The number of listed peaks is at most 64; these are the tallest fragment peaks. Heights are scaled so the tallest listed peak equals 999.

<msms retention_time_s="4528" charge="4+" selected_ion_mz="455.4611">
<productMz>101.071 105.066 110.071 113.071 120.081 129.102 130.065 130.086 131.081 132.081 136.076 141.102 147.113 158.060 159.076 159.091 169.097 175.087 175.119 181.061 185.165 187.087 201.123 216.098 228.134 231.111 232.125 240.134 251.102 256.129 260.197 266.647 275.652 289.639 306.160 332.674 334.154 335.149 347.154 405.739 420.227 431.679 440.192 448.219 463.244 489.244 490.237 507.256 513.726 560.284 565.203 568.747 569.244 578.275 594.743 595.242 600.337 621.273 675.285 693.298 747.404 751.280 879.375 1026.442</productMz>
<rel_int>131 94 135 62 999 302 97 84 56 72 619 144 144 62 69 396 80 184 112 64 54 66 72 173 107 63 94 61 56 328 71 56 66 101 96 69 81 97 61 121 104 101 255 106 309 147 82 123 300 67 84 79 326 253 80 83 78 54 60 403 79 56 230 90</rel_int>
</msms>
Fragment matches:
147.113 y1 +K
463.244 y3 +C[Carbamidomethyl]R
232.125 y3^2+
578.275 y4 +D
289.639 y4^2+
693.298 y5 +D
347.154 y5^2+
879.375 y6 +W
440.192 y6^2+
1026.442 y7 +F
513.726 y7^2+
420.227 b3 +[Carbamidomethyl]-SKF
507.256 b4 +S
129.102 y1-H2O
130.086 y1-NH3
675.285 y5-H2O
431.679 y6-NH3^2+
568.747 y8-H2O^2+
569.244 y8-NH3^2+
256.129 b2-NH3
489.244 b4-H2O
560.284 b5-H2O
131.081 internal-SA-CO
159.076 internal-SA
216.098 internal-SQ
306.160 internal-FW-CO
334.154 internal-FW
101.071 imm(Q)
120.081 imm(F)
159.091 imm(W)
Leading candidate: [Carbamidomethyl]-SKFSASQFWDDC[Carbamidomethyl]RK (confidence 50%) or SK[Carbamidomethyl]FSASQFWDDC[Carbamidomethyl]RK (confidence 25%)
The peaks do not settle the modification site.
Observed mass: 1817.815 Da

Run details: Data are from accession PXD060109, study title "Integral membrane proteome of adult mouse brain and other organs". Source organism: Mus musculus. The peptides come from proteins digested with trypsin.